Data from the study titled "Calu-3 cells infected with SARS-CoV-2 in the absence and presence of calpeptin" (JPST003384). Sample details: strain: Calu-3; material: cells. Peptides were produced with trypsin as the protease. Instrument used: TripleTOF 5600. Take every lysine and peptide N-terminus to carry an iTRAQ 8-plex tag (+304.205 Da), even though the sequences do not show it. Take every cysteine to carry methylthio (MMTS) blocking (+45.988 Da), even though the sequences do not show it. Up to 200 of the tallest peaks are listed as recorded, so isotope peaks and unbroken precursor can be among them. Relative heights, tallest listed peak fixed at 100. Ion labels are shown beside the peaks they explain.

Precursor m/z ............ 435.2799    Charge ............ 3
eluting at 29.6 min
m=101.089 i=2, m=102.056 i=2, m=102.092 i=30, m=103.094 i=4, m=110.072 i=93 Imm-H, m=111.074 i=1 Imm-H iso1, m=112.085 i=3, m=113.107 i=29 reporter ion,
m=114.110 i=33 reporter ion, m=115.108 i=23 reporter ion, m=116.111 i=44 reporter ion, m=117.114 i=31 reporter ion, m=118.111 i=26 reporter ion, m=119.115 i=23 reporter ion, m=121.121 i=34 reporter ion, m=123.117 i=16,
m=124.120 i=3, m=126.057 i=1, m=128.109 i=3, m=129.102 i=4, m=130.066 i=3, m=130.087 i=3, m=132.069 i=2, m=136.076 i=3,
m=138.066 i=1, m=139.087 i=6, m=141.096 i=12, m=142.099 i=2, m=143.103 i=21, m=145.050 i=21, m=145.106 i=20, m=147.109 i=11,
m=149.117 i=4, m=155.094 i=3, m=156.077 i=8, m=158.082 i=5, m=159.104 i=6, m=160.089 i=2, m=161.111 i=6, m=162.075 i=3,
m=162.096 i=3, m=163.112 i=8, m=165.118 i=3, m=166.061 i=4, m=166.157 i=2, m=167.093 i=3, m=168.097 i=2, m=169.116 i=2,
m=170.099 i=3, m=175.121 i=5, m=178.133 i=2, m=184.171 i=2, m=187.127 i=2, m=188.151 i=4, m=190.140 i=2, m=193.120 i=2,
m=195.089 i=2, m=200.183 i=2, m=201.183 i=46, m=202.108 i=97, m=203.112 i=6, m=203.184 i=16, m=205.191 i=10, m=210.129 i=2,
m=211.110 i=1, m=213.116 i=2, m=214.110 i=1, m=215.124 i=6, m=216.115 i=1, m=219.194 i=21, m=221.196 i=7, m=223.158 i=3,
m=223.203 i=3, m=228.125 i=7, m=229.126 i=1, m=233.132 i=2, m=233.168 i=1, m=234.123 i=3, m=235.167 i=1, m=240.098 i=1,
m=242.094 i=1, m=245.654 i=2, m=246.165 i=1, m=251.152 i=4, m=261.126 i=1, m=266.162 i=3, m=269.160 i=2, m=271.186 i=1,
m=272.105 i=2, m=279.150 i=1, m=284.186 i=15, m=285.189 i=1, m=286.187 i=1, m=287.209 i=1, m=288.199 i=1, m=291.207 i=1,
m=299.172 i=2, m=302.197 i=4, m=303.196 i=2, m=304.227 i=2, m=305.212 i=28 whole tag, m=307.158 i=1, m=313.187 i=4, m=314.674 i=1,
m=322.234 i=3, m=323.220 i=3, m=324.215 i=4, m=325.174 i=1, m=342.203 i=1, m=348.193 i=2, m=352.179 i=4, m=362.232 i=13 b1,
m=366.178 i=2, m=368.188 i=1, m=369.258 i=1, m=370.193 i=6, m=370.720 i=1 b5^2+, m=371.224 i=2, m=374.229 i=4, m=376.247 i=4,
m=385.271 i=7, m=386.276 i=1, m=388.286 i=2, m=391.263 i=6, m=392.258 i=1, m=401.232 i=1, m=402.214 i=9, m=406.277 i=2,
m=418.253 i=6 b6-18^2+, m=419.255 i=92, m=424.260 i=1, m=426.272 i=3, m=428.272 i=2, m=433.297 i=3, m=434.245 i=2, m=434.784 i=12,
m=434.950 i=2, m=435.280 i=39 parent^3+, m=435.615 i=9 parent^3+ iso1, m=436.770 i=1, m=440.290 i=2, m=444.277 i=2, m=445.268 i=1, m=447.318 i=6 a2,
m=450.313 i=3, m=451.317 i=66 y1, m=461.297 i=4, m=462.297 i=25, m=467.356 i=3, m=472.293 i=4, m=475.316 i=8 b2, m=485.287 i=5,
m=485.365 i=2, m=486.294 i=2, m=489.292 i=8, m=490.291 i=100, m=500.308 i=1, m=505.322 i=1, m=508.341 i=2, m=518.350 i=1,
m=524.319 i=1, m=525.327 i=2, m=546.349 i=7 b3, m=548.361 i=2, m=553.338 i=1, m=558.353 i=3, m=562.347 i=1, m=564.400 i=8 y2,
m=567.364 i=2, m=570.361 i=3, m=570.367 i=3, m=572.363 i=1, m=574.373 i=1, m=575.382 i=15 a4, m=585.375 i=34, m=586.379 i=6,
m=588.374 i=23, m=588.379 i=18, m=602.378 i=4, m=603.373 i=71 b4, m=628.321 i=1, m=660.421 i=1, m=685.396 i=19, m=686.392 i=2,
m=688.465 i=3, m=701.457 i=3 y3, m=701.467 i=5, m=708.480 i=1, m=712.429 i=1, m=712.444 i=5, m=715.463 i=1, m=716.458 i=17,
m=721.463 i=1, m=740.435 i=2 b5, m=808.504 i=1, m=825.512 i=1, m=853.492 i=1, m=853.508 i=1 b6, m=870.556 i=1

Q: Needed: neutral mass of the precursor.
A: Neutral mass: 1302.818 Da; formula: (m/z − 1.00728) × 3.

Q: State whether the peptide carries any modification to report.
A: No, none.

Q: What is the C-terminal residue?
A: K (lysine).

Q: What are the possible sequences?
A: GLAGHLK
Estimated confidence: firm